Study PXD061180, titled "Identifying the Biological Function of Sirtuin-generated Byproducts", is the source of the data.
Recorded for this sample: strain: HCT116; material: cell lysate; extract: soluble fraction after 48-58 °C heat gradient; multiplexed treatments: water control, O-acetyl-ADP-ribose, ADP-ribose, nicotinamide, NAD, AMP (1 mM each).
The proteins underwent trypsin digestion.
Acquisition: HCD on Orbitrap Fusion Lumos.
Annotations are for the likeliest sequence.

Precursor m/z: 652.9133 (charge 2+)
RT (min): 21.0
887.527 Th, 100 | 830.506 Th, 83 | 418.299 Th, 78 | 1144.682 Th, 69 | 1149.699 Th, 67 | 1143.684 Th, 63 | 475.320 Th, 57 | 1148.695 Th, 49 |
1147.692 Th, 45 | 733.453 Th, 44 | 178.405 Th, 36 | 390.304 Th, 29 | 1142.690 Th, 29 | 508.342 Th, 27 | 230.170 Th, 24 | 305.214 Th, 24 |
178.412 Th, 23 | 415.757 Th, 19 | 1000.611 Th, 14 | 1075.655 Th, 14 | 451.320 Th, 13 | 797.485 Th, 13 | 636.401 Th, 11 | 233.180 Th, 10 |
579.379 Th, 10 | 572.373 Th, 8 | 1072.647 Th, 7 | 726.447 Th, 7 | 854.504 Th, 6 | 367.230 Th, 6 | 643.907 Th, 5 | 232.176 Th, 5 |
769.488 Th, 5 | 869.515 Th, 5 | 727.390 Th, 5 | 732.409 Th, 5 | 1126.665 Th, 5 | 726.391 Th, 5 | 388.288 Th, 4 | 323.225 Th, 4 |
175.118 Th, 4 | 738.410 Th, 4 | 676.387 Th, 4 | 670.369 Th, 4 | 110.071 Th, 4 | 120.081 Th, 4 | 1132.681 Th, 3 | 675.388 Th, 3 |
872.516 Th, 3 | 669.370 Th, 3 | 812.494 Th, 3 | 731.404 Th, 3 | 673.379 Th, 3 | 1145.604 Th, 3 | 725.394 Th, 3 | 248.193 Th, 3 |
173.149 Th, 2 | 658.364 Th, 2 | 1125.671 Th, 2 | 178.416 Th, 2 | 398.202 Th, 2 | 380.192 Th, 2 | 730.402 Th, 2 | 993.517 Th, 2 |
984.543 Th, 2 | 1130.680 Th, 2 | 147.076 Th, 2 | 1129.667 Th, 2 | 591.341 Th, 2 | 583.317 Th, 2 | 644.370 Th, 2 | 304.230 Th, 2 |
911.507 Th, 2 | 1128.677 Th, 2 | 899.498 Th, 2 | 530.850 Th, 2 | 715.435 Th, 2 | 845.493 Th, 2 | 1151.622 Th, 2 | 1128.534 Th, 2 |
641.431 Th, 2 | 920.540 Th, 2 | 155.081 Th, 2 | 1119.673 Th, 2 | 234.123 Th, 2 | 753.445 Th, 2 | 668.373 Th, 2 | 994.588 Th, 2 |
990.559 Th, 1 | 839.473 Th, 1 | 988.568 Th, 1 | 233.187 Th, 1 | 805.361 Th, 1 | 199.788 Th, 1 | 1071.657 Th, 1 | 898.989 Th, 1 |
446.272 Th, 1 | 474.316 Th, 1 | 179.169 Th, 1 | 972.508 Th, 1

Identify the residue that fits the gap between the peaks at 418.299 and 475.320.
The separation is 57.021, consistent with glycine (G) at residue mass 57.021.

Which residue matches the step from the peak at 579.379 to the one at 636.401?
Gap: 57.022 | Match: glycine (G) | Residue mass: 57.021

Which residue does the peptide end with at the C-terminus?
K (lysine).

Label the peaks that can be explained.
- 155.081: internal GP
- 305.214: intact tag
- 367.230: y(5)^2
- 380.192: internal PPGAG
- 390.304: a(1)
- 415.757: y(6)^2
- 418.299: b(1)
- 451.320: y(1)
- 475.320: b(2)
- 508.342: y(2)
- 572.373: b(3)
- 579.379: y(3)
- 636.401: y(4)
- 643.907: p-H2O^2
- 726.447: b(5)
- 733.453: y(5)
- 769.488: a(6)
- 797.485: b(6)
- 830.506: y(6)
- 854.504: b(7)
- 887.527: y(7)

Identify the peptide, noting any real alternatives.
* (+304.21)-LGPPGAGK(+304.21) [confident, 99%]